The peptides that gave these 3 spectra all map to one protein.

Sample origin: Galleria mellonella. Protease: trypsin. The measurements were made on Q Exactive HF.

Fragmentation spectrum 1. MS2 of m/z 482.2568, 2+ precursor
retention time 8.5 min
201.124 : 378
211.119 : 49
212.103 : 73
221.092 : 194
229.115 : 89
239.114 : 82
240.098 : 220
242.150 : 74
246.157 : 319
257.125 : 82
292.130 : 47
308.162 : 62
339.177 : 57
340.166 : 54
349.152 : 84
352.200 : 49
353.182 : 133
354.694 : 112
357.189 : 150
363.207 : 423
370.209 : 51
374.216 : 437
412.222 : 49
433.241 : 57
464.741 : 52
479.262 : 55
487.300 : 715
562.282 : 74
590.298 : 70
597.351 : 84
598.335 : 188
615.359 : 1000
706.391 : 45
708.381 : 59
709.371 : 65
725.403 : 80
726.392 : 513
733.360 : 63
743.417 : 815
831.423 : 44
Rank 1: GYQQLQAR, confident
Identified fragments: {"y5+": 615.359, "y6+": 743.417, "y4+": 487.300, "y6-NH3+": 726.392, "y3+": 374.216, "y2+": 246.157, "b2+": 221.092, "y5-NH3+": 598.335, "y3-NH3+": 357.189, "b3+": 349.152, "QQ internal": 257.125, "QL internal": 242.150, "b5+": 590.298, "QQL internal": 370.209, "YQ internal": 292.130}

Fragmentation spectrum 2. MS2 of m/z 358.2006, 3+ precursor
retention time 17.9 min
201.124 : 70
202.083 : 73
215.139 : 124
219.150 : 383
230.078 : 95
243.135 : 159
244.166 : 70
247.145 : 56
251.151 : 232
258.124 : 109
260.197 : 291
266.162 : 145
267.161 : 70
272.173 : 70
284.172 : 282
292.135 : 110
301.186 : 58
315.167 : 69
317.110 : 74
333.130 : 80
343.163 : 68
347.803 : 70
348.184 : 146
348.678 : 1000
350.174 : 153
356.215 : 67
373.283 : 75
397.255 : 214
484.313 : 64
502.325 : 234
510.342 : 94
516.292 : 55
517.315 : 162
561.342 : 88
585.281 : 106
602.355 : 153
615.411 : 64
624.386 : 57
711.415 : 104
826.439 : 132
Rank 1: FVDSNILHK, confident
Identified fragments: {"a2+": 219.150, "y2+": 284.172, "y3+": 397.255, "y2-H2O+": 266.162, "y7+": 826.439, "y6+": 711.415, "y4+": 510.342, "DSN internal": 317.110, "SNI internal": 315.167, "y6++": 356.215, "y5+": 624.386, "b2+": 247.145}

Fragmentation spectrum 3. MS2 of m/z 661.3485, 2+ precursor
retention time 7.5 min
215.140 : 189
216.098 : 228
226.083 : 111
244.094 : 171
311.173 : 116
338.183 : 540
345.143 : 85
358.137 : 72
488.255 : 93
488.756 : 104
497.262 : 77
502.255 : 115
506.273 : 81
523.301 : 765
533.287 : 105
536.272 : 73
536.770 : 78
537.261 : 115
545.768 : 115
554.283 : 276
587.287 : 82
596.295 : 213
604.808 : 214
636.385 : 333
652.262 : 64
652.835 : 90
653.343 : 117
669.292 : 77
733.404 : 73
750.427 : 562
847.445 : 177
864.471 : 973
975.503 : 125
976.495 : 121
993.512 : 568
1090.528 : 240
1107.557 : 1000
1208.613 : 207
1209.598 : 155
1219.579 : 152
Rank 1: LTNENNIK[+57.0215]YR, probable
Identified fragments: {"y8+": 1107.557, "y6+": 864.471, "y3+": 523.301, "y7+": 993.512, "y5+": 750.427, "y2+": 338.183, "y4+": 636.385, "y8++": 554.283, "y8-NH3+": 1090.528, "TN internal": 216.098, "y9++": 604.808, "y9-NH3++": 596.295, "y9+": 1208.613, "b2+": 215.140, "y6-NH3+": 847.445, "NE internal": 244.094, "y7-H2O+": 975.503, "y7-NH3+": 976.495, "b3-H2O+": 311.173, "y8-NH3++": 545.768, "NE-H2O internal": 226.083, "y7-H2O++ iso1": 488.756, "y7-H2O++": 488.255, "precursor-NH3++": 652.835, "TNE internal": 345.143, "y3-NH3+": 506.273, "y7++": 497.262, "b6-NH3+": 669.292, "y5-NH3+": 733.404, "NEN internal": 358.137}

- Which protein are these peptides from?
  Basic juvenile hormone-suppressible protein 1 (LOC113509921, A0A6J1WF64).

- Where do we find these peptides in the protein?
  FVDSNILHK (177-185), GYQQLQAR (275-282), LTNENNIKYR (329-338).

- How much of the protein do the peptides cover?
  Out of 752 residues, 27; that is 4%.